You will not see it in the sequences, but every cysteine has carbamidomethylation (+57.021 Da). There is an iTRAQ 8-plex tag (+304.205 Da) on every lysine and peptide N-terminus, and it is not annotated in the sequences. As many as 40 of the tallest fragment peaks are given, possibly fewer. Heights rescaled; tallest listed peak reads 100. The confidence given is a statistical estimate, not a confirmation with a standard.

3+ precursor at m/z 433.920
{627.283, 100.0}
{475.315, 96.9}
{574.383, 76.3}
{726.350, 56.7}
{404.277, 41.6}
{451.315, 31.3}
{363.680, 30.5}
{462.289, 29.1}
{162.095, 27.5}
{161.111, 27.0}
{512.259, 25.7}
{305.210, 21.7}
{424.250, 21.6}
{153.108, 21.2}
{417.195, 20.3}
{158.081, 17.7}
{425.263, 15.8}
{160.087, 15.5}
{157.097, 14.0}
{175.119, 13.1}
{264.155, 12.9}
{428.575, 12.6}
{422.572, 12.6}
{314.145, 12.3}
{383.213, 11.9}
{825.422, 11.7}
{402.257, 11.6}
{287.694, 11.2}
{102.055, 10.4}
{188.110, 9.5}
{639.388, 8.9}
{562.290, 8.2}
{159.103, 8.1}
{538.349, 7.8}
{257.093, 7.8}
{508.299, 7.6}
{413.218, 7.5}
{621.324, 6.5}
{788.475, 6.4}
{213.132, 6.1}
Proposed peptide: VAVVDEAHR
Confidence: strong, 90%
Chemical formula: C49[13C]7H94N17[15N]O17; Bonds covered: 7 of 8; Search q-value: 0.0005; Residues whose order the peaks leave open: A7-H8
Peak annotations:
y1+ 175.119
y3+ 383.213
y4+ 512.259
y5+ 627.283
y5++ 314.145
y6+ 726.350
y6++ 363.680
y7+ 825.422
y7++ 413.218
b1+ 404.277
b2+ 475.315
b3+ 574.383
b5+ 788.475
immonium E 102.055
tag ion 305.210

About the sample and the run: The sample was sourced from Phaeodactylum tricornutum. Proteins were proteolysed with trypsin. MS/MS acquired on LTQ Orbitrap Velos.